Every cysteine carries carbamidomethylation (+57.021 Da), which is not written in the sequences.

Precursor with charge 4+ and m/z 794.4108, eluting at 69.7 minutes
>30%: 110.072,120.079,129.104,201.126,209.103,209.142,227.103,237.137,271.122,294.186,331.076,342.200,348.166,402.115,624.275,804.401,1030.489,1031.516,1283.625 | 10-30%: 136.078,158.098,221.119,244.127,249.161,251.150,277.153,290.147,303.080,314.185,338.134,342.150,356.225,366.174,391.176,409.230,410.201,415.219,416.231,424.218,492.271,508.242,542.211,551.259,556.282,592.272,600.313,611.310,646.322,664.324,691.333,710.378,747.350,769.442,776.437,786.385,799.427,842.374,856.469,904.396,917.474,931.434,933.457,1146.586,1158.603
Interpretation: HVEPEVLEAAAHALYLLCKPEFTFFSR (probable)
Molecular formula: C148H220N36O40S
Monoisotopic mass: 3173.6008 Da
Mass error: +4.2 ppm
Cleavages seen: 10 of 26
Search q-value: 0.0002
From protein: Cohesin subunit SA-3 (Stag3, O70576)
Stretches of unproven order: H1-V2, P4-E5, L7-E8, A13-K19, P20-E21, F22-T23, F24-R27
Matched peaks: 110.07 [immonium H]; 120.08 [immonium F]; 209.14 [a2]; 237.14 [b2]; 342.20 [internal EVL]; 348.17 [b3-H2O]; 366.17 [b3]; 556.28 [y4]; 592.27 [b5]; 691.33 [b6]; 786.39 [y6-H2O]; 804.40 [y6]; 933.46 [b8]; 1030.49 [y8]; 1146.59 [b11]; 1283.63 [b12]

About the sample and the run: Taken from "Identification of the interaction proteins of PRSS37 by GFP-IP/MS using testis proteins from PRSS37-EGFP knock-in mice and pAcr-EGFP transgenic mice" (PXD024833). Biological source: Mus musculus. Experimental condition: material: testis; genotype: PRSS37-EGFP knock-in heterozygous; extract: anti-GFP immunoprecipitation. Digestion: trypsin. Measured on TripleTOF 5600.